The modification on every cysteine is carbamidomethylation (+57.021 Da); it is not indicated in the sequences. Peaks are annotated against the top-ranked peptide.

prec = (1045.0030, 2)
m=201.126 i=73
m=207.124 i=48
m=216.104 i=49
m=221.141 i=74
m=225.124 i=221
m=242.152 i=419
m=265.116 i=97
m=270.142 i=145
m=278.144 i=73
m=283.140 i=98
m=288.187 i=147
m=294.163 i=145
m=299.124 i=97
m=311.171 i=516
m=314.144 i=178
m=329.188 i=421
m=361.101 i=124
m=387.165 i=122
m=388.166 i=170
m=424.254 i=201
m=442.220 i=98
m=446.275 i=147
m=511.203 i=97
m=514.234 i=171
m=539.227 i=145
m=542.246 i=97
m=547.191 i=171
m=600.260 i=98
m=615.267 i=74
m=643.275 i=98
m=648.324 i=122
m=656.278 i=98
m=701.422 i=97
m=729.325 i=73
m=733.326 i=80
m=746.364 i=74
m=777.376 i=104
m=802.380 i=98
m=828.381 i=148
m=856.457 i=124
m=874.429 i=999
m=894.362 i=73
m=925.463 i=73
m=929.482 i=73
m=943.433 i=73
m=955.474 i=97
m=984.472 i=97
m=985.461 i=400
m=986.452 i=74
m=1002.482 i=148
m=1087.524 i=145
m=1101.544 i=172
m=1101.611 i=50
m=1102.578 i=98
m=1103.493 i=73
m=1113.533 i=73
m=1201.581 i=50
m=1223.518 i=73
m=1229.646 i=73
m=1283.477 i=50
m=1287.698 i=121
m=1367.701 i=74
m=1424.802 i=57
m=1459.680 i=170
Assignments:
- b2-NH3, 225.124
- b2, 242.152
- b3-H2O, 311.171
- b3, 329.188
- b4-H2O, 424.254
- y3, 446.275
- internal PESDL, 542.246
- y5, 648.324
- y6, 777.376
- b8, 802.380
- y7, 874.429
- y8-H2O, 984.472
- y8-NH3, 985.461
- y8, 1002.482
- b10, 1087.524
- y9, 1101.544
- y12, 1459.680
ID: LQSIMGGDWVQPESDLWK
Certainty: 99%
Alternative assignments: none in contention
Calculated monoisotopic mass: 2087.9986 Da; Precursor error: -3.4 ppm; Intensity explained: 50%; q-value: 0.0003; Observed mass: 2087.991 Da

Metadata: Sample organism: Oncorhynchus mykiss. Digestion was done with trypsin. MS used: TripleTOF 5600.